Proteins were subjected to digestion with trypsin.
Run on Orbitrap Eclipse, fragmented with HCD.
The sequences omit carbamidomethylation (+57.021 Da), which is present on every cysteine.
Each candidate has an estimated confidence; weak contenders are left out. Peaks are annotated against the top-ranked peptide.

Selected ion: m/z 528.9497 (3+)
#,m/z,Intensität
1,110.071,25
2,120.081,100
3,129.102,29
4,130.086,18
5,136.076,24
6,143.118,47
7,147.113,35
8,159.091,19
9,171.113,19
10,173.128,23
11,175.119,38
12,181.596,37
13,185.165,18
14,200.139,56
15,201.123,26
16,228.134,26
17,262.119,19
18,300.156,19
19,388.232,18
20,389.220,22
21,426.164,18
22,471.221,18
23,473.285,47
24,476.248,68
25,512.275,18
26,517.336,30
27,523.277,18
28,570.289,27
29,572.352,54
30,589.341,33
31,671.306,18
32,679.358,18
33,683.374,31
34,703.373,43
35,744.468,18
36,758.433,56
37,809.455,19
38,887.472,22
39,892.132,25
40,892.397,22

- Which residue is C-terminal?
  K, that is, lysine.

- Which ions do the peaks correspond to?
  147.11 is y1+ +K, 389.22 is y4+ +GGQ, 476.25 is y5+ +S, 703.37 is y7+ +NL, 679.36 is y13++, 228.13 is b2+ +NI, 471.22 is b4+ +QD, 570.29 is b5+ +V, 683.37 is b6+ +L, 129.10 is y1-H2O+, 130.09 is y1-NH3+, 200.14 is a2+, 523.28 is prec-NH3+++

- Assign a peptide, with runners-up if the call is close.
  NIQDVLAQNLSGGQK
Match probability: 99%

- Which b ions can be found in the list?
  b2, b4, b5 and b6.